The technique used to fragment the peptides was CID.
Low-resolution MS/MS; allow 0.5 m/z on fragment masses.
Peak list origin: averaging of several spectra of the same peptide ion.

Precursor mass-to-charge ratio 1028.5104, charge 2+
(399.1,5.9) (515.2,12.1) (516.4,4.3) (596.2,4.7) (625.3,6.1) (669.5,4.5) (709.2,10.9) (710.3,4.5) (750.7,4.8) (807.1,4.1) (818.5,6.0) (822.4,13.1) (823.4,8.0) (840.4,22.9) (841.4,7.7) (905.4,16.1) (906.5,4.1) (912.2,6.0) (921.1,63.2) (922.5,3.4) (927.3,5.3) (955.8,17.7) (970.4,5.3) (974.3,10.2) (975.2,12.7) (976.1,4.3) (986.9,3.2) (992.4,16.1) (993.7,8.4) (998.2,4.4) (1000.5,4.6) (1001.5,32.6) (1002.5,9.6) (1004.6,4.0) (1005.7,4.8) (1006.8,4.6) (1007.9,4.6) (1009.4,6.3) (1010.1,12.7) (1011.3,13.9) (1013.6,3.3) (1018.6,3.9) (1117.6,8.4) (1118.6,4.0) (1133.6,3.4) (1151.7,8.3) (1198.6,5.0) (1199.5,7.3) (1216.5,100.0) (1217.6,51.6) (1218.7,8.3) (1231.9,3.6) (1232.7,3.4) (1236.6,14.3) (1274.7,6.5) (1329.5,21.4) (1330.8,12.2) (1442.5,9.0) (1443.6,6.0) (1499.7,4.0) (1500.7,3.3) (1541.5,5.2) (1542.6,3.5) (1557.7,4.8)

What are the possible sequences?
SQPWDLLPTLSSSEPWGR
P(correct): 99%

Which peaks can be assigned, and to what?
mz,ion
515.2,y4
596.2,b5-H2O
709.2,b6-H2O
818.5,y7
822.4,b7-H2O
840.4,b7
841.4,b7 iso1
905.4,y8
906.5,y8 iso1
921.1,y16^2+
1000.5,y9-H2O
1001.5,y9-NH3
1002.5,y9-NH3 iso1
1018.6,y9
1133.6,b10-H2O
1151.7,b10
1198.6,y11-H2O
1199.5,y11-NH3
1216.5,y11
1217.6,y11 iso1
1329.5,y12
1442.5,y13
1443.6,y13 iso1
1541.5,b14
1542.6,b14 iso1
1557.7,y14

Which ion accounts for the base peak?
At m/z 1216.5 the ion is y11, which denotes the last 11 residues (PTLSSSEPWGR), charge 1+.

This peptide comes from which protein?
Epsin-3 (Epn3, Q4V882), residues 324 to 341.